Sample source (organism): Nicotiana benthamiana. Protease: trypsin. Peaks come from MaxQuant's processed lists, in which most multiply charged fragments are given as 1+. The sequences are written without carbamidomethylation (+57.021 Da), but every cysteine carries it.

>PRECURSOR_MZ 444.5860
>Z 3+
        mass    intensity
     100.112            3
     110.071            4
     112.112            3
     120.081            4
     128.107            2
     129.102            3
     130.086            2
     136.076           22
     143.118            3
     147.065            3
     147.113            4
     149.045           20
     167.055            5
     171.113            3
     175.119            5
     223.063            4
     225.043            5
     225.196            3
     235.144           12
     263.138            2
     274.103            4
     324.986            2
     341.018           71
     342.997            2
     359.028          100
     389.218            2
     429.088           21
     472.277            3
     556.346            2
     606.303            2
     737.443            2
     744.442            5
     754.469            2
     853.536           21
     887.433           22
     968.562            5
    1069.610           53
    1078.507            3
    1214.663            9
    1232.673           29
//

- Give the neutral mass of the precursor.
  The value is 1330.736 Da, the product of (m/z − 1.00728) and 3.

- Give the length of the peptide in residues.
  11 residues in total.

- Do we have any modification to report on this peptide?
  Negative.

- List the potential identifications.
  VYTDVNVLRPR
Estimated probability: 99%

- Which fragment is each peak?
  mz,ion
175.119,y1
754.469,y6
853.536,y7
968.562,y8
1069.610,y9
1232.673,y10
263.138,b2
737.443,y6-NH3
1214.663,y10-H2O
235.144,a2
136.076,Imm-Y

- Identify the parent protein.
  Casein kinase II subunit alpha (LOC104221609, A0A1U7W1B7, Nicotiana sylvestris), residues 6 to 16 (other genes whose proteins hold it: 3).

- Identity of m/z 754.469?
  For m/z 754.469, the assignment is y6: the last 6 residues (NVLRPR), charge 1+.

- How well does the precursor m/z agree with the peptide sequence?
  Theoretical m/z = 444.5859, thus error = +0.3 ppm.

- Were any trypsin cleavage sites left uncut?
  No site was missed.